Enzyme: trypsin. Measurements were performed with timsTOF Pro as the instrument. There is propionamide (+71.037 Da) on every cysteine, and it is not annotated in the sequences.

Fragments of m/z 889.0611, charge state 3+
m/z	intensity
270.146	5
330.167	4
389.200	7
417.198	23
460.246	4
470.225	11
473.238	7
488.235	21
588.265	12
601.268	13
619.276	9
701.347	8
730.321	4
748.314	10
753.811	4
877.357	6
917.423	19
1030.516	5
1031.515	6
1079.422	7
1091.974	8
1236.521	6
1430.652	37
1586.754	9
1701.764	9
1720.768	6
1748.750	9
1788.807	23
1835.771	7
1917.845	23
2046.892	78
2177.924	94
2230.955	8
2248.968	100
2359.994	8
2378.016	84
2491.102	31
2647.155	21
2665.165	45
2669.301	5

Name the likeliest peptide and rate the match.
{"SSIEAMEESDRPCEISEIDDNPK": "near certain"}

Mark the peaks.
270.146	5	b3-H2O
330.167	4	internal-SIE
389.200	7	a4
417.198	23	b4
460.246	4	unassigned
470.225	11	b5-H2O
473.238	7	y4
488.235	21	b5
588.265	12	y5
601.268	13	b6-H2O
619.276	9	b6
701.347	8	y6
730.321	4	unassigned
748.314	10	b7
753.811	4	b13^2
877.357	6	b8
917.423	19	y8
1030.516	5	y9
1031.515	6	y9 iso1
1079.422	7	b10
1091.974	8	unassigned
1236.521	6	unassigned
1430.652	37	y12
1586.754	9	y13
1701.764	9	y14
1720.768	6	unassigned
1748.750	9	b15
1788.807	23	y15
1835.771	7	b16
1917.845	23	y16
2046.892	78	y17
2177.924	94	y18
2230.955	8	y19-H2O
2248.968	100	y19
2359.994	8	y20-H2O
2378.016	84	y20
2491.102	31	y21
2647.155	21	unassigned
2665.165	45	parent
2669.301	5	unassigned

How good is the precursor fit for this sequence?
Calculated m/z 889.0583 implies an error of +3.1 ppm.

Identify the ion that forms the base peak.
The peak at m/z 2248.968 is y19: the last 19 residues (AMEESDRPCEISEIDDNPK), charge 1+.